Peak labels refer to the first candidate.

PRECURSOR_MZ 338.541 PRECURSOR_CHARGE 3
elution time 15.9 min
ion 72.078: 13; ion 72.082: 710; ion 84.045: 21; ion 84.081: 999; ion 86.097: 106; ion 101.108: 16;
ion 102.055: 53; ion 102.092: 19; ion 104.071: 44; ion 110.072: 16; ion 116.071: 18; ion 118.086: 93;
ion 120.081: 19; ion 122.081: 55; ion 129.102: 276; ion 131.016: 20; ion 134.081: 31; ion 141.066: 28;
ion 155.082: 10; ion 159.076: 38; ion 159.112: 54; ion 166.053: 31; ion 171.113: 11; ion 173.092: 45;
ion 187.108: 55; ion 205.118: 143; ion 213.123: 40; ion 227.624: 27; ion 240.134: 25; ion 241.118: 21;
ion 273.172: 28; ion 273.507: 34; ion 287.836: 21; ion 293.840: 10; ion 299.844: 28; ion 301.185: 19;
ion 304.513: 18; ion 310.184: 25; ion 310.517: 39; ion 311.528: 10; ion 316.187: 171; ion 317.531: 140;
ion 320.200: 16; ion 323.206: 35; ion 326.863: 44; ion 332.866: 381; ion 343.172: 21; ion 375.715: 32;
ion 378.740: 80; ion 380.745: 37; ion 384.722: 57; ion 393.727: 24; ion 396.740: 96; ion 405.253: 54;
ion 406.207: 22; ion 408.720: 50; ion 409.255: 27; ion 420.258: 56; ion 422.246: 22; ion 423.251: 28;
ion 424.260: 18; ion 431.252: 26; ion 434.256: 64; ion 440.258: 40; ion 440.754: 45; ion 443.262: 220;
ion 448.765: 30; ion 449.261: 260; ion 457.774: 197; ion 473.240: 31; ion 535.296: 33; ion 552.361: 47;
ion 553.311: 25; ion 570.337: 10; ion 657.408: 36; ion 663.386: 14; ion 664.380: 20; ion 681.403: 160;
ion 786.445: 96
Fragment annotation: {"118.09": "y(1)", "205.12": "y(2)", "378.74": "y(7)++", "443.26": "y(8)++", "681.40": "b(6)", "405.25": "b(7)++", "448.77": "b(8)++", "187.11": "y(2)-H2O", "316.19": "y(3)-NH3", "434.26": "y(8)-H2O++", "240.13": "b(2)-H2O", "241.12": "b(2)-NH3", "227.62": "b(4)-NH3++", "664.38": "b(6)-NH3", "396.74": "b(7)-NH3++", "440.26": "b(8)-NH3++", "101.11": "a(1)", "332.87": "precursor-NH3+++", "343.17": "int(EGR)", "72.08": "imm V", "84.05": "imm E-H2O", "84.08": "imm K-NH3", "86.10": "imm L/I", "102.06": "imm E"}
Best candidate: KEGRPIKSV
Certainty: 99%
Modifications: none | Matched intensity: 60% | Protein match: RecQ-like DNA helicase BLM (BLM, P54132) | Protein positions: 588-596 | Precursor neutral mass: 1012.601 Da | Order not fixed by the main ion series: G3-I6

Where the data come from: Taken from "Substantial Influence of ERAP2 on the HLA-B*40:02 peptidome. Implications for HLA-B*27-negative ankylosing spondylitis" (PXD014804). organism=Homo sapiens. The sample: strain: HMy2.C1R transfected with HLA-B*40:02; material: B lymphoblastoid cells; extract: HLA class I-bound peptides (W6/32 immunoaffinity, acid elution). Was there a digestion step? No, the peptides were measured without protease treatment. Fragmentation: HCD; instrument: Q Exactive.